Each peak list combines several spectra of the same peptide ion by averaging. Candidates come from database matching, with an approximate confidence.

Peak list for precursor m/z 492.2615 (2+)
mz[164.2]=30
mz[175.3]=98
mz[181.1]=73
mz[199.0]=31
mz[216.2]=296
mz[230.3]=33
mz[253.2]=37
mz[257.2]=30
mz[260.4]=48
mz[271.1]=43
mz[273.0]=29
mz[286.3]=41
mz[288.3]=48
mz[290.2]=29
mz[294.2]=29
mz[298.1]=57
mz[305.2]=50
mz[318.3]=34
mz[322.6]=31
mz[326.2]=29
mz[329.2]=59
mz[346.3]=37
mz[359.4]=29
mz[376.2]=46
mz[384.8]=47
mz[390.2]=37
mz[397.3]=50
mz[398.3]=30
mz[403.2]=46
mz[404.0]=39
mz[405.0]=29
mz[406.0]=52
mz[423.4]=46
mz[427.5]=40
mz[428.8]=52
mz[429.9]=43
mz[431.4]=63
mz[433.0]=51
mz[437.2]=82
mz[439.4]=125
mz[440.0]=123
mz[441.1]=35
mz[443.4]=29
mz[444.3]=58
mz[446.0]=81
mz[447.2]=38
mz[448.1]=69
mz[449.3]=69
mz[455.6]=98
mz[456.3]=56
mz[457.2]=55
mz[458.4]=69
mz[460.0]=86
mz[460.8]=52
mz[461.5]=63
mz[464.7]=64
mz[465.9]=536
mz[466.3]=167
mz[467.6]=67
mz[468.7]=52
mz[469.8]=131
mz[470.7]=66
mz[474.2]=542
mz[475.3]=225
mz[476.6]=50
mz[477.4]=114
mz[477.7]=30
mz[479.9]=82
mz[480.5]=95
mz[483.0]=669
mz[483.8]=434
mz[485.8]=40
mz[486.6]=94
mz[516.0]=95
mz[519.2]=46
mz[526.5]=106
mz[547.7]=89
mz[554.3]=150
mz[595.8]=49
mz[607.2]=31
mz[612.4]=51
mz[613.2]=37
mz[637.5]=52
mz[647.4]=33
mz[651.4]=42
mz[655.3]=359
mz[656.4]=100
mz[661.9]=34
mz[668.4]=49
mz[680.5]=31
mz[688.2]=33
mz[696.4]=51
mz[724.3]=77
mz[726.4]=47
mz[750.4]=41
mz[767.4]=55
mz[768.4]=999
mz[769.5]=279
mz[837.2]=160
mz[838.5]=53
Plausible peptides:
1. SQLEEHIK: 99%
PTMs: none; Chemical formula: C42H70N12O15; Monoisotopic mass: 982.5084 Da; Bonds covered: 6 of 7; Residues whose order the peaks leave open: S1-Q2
Identified fragments:
199.0,b2-17
216.2,b2
329.2,b3
397.3,y3
483.0,parent-18^2
526.5,y4
655.3,y5
656.4,y5 13C
724.3,b6
750.4,y6-18
768.4,y6
769.5,y6 13C
837.2,b7

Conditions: Species sampled: Schizosaccharomyces pombe. Ion dissociation was performed by CID. Expect fragment mass errors of up to 0.5 m/z.